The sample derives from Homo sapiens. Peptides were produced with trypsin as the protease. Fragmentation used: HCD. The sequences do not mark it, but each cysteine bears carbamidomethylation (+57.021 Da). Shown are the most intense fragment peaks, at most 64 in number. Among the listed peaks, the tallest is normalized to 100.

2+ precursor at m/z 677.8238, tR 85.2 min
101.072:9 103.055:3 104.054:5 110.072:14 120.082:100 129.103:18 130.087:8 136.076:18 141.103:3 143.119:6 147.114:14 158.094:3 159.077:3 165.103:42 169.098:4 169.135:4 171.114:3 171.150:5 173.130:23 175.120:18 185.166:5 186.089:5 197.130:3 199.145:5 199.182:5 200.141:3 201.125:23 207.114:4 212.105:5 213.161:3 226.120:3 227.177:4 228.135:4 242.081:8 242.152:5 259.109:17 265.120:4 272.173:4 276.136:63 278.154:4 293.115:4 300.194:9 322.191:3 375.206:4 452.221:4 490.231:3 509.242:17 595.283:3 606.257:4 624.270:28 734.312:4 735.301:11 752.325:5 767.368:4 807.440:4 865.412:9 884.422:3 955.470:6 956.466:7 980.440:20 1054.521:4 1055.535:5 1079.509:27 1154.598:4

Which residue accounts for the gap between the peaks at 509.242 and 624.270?
Delta = 115.028; match: asparagine (N) with deamidation (residue mass 115.027).

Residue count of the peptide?
Residue count: 12.

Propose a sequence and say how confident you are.
FQVDLQN[Deamidated]GSSMK, 99%

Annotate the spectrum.
m/z 101.072: imm(Q)
m/z 104.054: imm(M)
m/z 120.082: imm(F)
m/z 129.103: y1-H2O
m/z 130.087: y1-NH3
m/z 147.114: y1
m/z 200.141: int QV-CO
m/z 228.135: int QV
m/z 242.152: int LQ
m/z 259.109: b2-NH3
m/z 276.136: b2
m/z 278.154: y2
m/z 375.206: b3
m/z 452.221: y4
m/z 490.231: b4
m/z 509.242: y5
m/z 595.283: y11-H2O^2
m/z 606.257: y6-H2O
m/z 624.270: y6
m/z 734.312: y7-H2O
m/z 735.301: y7-NH3
m/z 752.325: y7
m/z 865.412: y8
m/z 980.440: y9
m/z 1079.509: y10

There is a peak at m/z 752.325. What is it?
m/z 752.325 represents y7, namely the last 7 residues (QNGSSMK), charge 1+.